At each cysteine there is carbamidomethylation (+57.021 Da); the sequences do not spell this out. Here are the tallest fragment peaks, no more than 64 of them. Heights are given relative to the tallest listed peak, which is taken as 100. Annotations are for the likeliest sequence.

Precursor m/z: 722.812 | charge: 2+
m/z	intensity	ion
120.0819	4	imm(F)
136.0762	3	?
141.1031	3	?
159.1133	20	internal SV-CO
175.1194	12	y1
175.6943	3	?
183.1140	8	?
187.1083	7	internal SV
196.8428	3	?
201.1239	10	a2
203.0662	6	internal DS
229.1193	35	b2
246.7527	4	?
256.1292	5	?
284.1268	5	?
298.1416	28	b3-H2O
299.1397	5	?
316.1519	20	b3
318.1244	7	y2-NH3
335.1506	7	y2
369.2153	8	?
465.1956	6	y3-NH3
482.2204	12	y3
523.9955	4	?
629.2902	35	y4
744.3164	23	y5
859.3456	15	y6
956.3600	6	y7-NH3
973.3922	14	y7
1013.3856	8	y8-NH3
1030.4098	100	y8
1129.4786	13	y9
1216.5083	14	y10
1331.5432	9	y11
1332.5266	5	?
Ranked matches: {"LDSVGNDDFFCR": "99%"}
Modified residues: only the fixed ones; Chemical formula: C61H89N17O22S; Monoisotopic mass: 1443.6089 Da; Share of listed intensity explained: 88%; Bonds covered: 11 of 11; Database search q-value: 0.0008; Precursor neutral mass: 1443.609 Da; Order not fixed by the main ion series: none

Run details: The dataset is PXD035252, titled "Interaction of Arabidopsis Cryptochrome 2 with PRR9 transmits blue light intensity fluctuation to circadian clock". The material is from Arabidopsis thaliana. The sample: genotype: PRR9:PRR9-GFP transgenic; material: seedlings; treatment: blue light 40 µmol m-2 s-1; time: 5 h blue light from ZT0 (ZT5); medium: MS medium with 3% sucrose; extract: GFP-Trap immunoprecipitation of PRR9-GFP, on-bead trypsin digest. Protease: trypsin. Instrument: Orbitrap Fusion Lumos (fragmentation by HCD).